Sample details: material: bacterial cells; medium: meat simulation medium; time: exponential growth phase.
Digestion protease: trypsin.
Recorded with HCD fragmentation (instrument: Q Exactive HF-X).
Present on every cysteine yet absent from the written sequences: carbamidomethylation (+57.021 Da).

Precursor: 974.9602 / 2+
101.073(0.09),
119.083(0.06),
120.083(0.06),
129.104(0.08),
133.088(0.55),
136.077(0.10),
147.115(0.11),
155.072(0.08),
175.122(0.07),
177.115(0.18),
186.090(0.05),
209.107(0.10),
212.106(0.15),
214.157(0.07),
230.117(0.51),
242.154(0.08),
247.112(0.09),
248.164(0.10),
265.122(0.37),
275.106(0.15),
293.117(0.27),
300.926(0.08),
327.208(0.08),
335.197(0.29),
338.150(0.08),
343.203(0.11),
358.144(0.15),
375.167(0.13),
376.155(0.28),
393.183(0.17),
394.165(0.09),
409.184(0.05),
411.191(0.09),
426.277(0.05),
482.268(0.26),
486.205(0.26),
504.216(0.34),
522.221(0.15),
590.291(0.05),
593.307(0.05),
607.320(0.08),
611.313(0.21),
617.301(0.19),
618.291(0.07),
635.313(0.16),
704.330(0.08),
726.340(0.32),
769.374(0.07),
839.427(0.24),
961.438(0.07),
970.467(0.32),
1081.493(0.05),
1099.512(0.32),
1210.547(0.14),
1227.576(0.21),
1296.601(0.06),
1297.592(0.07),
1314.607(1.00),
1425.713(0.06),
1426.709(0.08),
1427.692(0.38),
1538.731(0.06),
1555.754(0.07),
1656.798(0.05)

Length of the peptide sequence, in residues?
16 residues.

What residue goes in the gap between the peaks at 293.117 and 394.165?
Gap 101.048: threonine (T), residue mass 101.048.

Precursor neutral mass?
It comes to 1947.906 Da, via (m/z − 1.00728) × 2.

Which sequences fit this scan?
EYTQLSQEMLDEFSTK
Conf.: almost certain, 99%
Alternatives: nothing close

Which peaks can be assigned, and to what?
imm(Q) 101.073
imm(F) 120.083
y1-H2O 129.104
imm(Y) 136.077
y1 147.115
int TQ-H2O 212.106
int QL-CO 214.157
int TQ 230.117
int QL 242.154
y2 248.164
a2 265.122
b2-H2O 275.106
b2 293.117
y3 335.197
int TQL 343.203
b3-H2O 376.155
int YTQ 393.183
b3 394.165
y4 482.268
b4-H2O 504.216
y5-H2O 593.307
a5 607.320
y5 611.313
b5-H2O 617.301
b5-NH3 618.291
b5 635.313
b6-H2O 704.330
y6 726.340
y13-H2O++ 769.374
y7 839.427
b8-H2O 961.438
y8 970.467
y9-H2O 1081.493
y9 1099.512
y10-NH3 1210.547
y10 1227.576
y11-H2O 1296.601
y11 1314.607
y12 1427.692
y13-NH3 1538.731
y13 1555.754
y14 1656.798